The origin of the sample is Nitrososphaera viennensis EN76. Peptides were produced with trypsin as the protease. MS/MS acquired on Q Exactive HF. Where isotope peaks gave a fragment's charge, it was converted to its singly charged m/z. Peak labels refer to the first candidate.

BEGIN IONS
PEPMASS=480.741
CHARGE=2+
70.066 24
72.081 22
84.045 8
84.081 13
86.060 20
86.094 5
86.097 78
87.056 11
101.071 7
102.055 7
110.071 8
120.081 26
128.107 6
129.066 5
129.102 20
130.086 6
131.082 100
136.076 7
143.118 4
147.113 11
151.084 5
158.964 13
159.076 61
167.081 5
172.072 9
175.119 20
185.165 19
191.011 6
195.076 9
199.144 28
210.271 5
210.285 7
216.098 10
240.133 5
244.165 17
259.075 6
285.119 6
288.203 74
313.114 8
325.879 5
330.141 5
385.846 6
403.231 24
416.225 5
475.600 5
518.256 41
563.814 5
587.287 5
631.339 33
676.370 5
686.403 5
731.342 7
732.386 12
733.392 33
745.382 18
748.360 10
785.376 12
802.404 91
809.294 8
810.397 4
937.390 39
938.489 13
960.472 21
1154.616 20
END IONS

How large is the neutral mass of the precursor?
959.467 Da, from (m/z − 1.00728) × 2.

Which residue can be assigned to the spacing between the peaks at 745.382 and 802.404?
gap=57.022; residue=glycine (G); residue mass=57.021

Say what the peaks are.
  86.097 Imm-L/I
  87.056 Imm-N
  101.071 int(AG-CO)
  129.066 int(AG)
  131.082 a2
  159.076 b2
  172.072 int(GN)
  175.119 y1
  216.098 b3
  288.203 y2
  313.114 b4-NH3
  330.141 b4
  403.231 y3
  518.256 y4
  631.339 y5
  745.382 y6
  785.376 y7-NH3
  802.404 y7
  960.472 precursor

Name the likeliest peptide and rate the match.
SAGNLDDLR [very strong]